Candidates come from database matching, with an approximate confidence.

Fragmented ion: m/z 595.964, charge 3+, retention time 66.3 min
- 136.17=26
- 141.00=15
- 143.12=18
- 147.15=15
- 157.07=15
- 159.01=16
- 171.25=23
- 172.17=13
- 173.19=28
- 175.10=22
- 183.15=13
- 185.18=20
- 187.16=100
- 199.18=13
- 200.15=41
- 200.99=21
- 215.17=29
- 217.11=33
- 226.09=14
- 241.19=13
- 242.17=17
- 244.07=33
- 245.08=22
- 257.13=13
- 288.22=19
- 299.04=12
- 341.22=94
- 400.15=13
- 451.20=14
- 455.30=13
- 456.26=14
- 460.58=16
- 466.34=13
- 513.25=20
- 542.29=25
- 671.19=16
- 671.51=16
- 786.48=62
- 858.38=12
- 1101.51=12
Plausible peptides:
1. TIAQVTADSIDESNPPK (99%)
Molecular formula: C75H124N20O30
Calculated monoisotopic mass: 1784.8792 Da
Intensity explained: 48%
Bond coverage: 9 of 16
Organism: Prymnesium parvum
Peak labels: 147.15 (y1), 171.25 (y3++), 187.16 (a2), 215.17 (b2), 226.09 (y2-H2O), 244.07 (y2), 341.22 (y3), 455.30 (y4), 513.25 (b5), 542.29 (y5), 671.19 (y6), 786.48 (y7 or y15++), 1101.51 (y10)

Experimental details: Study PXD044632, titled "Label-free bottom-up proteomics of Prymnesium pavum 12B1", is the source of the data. Sample organism: Prymnesium parvum. Experimental condition: strain: 12B1; material: lyophilized cell pellet; extract: tryptic peptides (urea/SDS lysate). Digestion was done with trypsin. Measured on Orbitrap Fusion (HCD). Expect fragment mass errors of up to 0.5 m/z.